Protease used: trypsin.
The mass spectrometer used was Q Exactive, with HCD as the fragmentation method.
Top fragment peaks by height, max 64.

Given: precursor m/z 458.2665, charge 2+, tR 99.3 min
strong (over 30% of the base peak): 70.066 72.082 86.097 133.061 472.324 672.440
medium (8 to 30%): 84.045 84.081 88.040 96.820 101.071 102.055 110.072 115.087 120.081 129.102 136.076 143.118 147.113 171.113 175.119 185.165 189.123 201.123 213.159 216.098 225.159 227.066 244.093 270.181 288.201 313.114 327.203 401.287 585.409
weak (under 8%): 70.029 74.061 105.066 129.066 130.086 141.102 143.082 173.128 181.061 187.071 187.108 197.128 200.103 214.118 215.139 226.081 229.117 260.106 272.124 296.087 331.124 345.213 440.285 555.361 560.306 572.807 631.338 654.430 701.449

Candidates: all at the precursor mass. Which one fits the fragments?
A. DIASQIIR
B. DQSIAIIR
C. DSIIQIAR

Option B, DQSIAIIR. Count of matched b and y ions: 4 for A, 8 for B and 1 for C.

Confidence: 0.99
Peak annotations: 175.119: y1, 288.201: y2, 401.287: y3, 472.324: y4, 585.409: y5, 672.440: y6, 244.093: b2, 331.124: b3, 654.430: y6-H2O, 226.081: b2-H2O, 227.066: b2-NH3, 313.114: b3-H2O, 88.040: a1, 216.098: a2, 84.045: Q-NH3 immonium, 86.097: L/I immonium, 101.071: Q immonium